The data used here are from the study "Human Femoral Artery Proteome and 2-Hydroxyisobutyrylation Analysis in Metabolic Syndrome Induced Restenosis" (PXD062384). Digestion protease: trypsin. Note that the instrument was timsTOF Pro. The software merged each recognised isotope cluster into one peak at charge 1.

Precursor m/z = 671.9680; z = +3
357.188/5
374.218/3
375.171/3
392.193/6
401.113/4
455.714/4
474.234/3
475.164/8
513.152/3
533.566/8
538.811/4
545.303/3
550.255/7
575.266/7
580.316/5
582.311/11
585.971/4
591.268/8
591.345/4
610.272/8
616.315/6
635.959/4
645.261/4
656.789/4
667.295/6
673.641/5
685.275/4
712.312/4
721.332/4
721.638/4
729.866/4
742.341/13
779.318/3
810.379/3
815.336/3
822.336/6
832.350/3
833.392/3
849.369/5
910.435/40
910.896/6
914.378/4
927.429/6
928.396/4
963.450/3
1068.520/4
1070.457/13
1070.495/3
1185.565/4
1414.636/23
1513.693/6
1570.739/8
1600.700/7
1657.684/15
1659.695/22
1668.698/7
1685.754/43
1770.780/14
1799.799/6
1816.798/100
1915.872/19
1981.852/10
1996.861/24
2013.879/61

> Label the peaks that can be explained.
2013.879: precursor
910.435: y8
1657.684: y14
1770.780: y15
742.341: y6
1070.457: y9
582.311: y5
1600.700: y13
357.188: b3
849.369: b14^2
685.275: b6-NH3
712.312: y12-NH3^2
656.789: y11^2
455.714: y8^2

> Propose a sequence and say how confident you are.
WGLGC(cam)QEIC(cam)PAC(cam)QHAAR
P(correct): 99%

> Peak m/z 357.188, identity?
The m/z 357.188 peak is b3, meaning the first 3 residues (WGL), charge 1+.

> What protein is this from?
Multiple epidermal growth factor-like domains protein 6 (MEGF6, O75095), residues 778 to 794.

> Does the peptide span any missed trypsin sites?
It has none.

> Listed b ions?
b3 and b14.